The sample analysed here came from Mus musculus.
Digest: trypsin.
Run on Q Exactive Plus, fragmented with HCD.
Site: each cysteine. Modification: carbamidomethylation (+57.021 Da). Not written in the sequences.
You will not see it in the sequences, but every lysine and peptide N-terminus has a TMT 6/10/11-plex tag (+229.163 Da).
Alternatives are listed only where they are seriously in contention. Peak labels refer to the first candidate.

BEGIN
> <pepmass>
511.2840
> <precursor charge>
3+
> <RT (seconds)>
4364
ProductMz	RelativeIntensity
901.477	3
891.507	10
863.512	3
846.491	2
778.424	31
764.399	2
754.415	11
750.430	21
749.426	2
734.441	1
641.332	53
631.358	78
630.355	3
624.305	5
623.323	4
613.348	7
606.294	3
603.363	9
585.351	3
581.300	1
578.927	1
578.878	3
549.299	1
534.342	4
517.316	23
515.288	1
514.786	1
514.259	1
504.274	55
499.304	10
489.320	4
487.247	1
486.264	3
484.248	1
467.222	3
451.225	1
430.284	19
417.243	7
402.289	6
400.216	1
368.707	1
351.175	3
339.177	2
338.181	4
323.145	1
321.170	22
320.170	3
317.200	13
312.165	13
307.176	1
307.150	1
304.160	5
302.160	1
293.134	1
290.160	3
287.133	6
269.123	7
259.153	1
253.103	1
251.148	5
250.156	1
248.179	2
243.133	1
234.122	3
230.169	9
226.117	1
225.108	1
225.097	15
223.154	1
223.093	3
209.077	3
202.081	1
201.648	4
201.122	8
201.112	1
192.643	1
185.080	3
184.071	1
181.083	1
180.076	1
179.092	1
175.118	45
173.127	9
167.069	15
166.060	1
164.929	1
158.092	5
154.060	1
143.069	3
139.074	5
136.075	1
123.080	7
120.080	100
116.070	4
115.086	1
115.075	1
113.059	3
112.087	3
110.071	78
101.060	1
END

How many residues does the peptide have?
11 residues long.

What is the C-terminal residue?
R, that is, arginine.

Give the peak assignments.
y1 +R = 175.118, y2 +E = 304.160, y3 +L = 417.243, y4 +S = 504.274, y5 +H = 641.332, y5^2 = 321.170, y6 +L = 754.415, y7 +F = 901.477, y8^3 +N = 339.177, b1 +S = 317.200, b2 +I = 430.284, b3 +S = 517.316, b4 +N = 631.358, b5 +F = 778.424, b6 +L = 891.507, b7^2 +H = 514.786, y1-NH3 = 158.092, y2-NH3 = 287.133, y3-NH3 = 400.216, y4-H2O = 486.264, y4-NH3 = 487.247, y5-H2O = 623.323, y5-NH3 = 624.305, y5-H2O^2 = 312.165, y6-H2O^2 = 368.707, b3-H2O = 499.304, b4-H2O = 613.348, b8-H2O^2 = 549.299, a2 = 402.289, a3 = 489.320, a4 = 603.363, a5 = 750.430, a6 = 863.512, int(IS-CO) = 173.127, int(SN-H2O) = 184.071, int(IS) = 201.122, int(SN) = 202.081, int(LH-CO) = 223.154, int(HS) = 225.097, int(LE) = 243.133, int(LH) = 251.148, int(LHS-H2O) = 320.170, int(LHS) = 338.181, int(HSLE) = 467.222, imm(H) = 110.071, imm(R-NH3) = 112.087, imm(F) = 120.080, intact tag = 230.169, b7^2 13C = 515.288

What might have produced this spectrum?
  SISNFLHSLER: 99%